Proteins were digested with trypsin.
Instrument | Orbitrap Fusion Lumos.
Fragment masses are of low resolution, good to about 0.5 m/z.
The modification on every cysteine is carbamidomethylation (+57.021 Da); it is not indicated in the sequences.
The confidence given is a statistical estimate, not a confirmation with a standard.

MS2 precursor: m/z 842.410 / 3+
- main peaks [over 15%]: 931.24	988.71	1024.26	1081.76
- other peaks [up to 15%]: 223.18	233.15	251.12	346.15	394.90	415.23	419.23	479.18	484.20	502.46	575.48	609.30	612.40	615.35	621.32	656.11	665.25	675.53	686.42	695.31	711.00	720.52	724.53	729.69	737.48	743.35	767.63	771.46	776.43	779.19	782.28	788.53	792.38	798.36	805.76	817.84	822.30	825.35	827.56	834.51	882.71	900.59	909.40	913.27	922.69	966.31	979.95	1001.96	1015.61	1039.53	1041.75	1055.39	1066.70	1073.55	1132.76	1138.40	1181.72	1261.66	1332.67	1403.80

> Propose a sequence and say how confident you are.
YSLDADPETLAAEFVDREVGATR - 99%

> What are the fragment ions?
931.24 [y17++]; 1081.76 [y20++]; 988.71 [y18++]; 1024.26 [y19++]; 1138.40 [y21++]; 1181.72 [y22++]; 817.84 [y15++]; 788.53 [y7]; 711.00 [y13++]; 882.71 [y16++]; 621.32 [y17+++]; 675.53 [y12++]; 1132.76 [y10-NH3]; 767.63 [y14++]

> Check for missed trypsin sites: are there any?
Missed sites: 1, after R17.

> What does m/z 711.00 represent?
That's y13++ at m/z 711.00, in other words the last 13 residues (AAEFVDREVGATR), charge 2+.

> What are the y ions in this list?
y7, y12, y13, y14, y15, y16, y17, y18, y19, y20, y21 and y22.